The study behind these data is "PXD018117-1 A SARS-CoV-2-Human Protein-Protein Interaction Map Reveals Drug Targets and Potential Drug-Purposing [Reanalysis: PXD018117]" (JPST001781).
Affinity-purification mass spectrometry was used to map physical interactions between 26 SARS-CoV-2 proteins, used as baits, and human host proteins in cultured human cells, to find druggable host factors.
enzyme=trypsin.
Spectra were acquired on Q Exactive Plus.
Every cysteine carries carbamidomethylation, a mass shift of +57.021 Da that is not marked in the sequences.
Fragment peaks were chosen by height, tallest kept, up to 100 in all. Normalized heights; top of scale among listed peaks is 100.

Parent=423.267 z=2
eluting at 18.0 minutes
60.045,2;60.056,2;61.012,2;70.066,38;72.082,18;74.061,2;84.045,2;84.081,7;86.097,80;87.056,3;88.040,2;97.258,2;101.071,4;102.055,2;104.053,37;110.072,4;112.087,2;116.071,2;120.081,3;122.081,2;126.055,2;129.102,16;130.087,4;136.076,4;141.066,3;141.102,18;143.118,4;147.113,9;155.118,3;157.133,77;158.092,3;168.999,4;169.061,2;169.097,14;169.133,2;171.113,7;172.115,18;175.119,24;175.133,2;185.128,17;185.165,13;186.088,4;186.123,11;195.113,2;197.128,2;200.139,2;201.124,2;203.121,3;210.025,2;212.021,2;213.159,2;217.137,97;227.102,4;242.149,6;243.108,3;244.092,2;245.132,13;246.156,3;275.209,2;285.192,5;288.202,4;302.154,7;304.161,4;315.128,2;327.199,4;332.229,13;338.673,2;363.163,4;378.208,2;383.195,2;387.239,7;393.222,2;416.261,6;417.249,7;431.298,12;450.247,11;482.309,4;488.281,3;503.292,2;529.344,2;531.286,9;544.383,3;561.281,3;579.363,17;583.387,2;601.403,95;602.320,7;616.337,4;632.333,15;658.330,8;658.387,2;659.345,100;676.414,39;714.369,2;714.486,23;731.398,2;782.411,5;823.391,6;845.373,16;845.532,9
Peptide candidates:
* MIGLVGKK (99%)
Mods: none
Share of listed intensity explained: 41%
Observed mass: 844.519 Da
Residues the ladder does not order: none
Explained peaks:
a2 217.14
y6 601.40
imm(L/I) 86.10
imm(M) 104.05
y7 714.49
imm(V) 72.08
y1-H2O 129.10
b2 245.13
y3 332.23
y4 431.30
precursor 845.53
y1 147.11
b3 302.15
imm(K-NH3) 84.08
int(VGK) 285.19
y1-NH3 130.09
y5 544.38
y2 275.21